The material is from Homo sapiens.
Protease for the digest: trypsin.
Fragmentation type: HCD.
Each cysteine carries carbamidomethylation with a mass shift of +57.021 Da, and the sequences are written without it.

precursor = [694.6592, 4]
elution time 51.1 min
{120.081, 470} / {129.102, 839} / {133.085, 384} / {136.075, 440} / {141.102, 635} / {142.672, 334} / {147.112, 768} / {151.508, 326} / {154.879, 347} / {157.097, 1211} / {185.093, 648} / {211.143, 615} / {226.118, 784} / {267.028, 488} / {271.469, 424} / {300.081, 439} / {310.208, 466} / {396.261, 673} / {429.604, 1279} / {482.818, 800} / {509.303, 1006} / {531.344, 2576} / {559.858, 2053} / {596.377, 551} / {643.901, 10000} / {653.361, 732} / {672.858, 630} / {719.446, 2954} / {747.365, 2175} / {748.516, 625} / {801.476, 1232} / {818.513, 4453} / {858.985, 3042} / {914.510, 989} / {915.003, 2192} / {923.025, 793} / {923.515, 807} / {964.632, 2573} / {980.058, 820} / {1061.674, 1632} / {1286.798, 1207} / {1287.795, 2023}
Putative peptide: SPPKVPIVIQDDSLPAGPPPQIRILK [fairly high, 90%]
Mods: none | Elemental formula: C128H215N33O35 | Calculated mass: 2774.6058 Da | Precursor error: +0.7 ppm | Intensity explained: 72% | From protein: SUZ RNA-binding domain-containing (SZRD1, Q7Z422) | Residues: 39-64 | Organism: Homo sapiens | Order not shown by the fragments: S1-P2, P3-V5, P6-I7, D12-L14, P15-A16, P19-L25
Annotated peaks: 147.112: y1, 964.632: y8, 482.818: y8²⁺, 1061.674: y9, 531.344: y9²⁺, 559.858: y10²⁺, 1286.798: y12, 643.901: y12²⁺, 429.604: y12³⁺, 801.476: y15²⁺, 858.985: y16²⁺, 923.025: y17²⁺, 185.093: b2, 509.303: b5, 719.446: b7, 818.513: b8, 129.102: y1-H2O, 914.510: y17-NH3²⁺, 157.097: a2, 211.143: internal PI, 226.118: internal PQ